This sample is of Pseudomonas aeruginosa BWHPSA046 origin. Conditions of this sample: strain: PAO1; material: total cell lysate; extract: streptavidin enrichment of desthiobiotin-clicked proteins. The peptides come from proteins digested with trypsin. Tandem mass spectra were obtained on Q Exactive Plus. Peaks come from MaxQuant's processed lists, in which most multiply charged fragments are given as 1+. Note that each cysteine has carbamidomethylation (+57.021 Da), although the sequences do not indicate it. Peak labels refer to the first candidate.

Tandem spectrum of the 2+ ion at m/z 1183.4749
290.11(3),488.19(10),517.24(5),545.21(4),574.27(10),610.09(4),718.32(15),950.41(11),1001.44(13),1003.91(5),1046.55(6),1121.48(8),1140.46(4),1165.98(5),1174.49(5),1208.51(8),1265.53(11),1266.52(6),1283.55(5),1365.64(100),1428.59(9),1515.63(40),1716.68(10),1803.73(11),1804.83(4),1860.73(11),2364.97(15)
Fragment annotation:
- b7-18, 488.19
- y7, 517.24
- b8-18, 545.21
- y8, 574.27
- y10, 718.32
- y12, 950.41
- y25-17^2, 1003.91
- y15, 1121.48
- parent-18^2, 1174.49
- y16, 1208.51
- y17, 1265.53
- y18, 1428.59
- y19, 1515.63
- y22, 1716.68
- y23, 1803.73
- y24, 1860.73
Putative peptide: GGGGGGYGSGGSSYGSGGGS[Dehydrated]YGSGGGGGGGR [40%]
Neutral mass: 2364.935 Da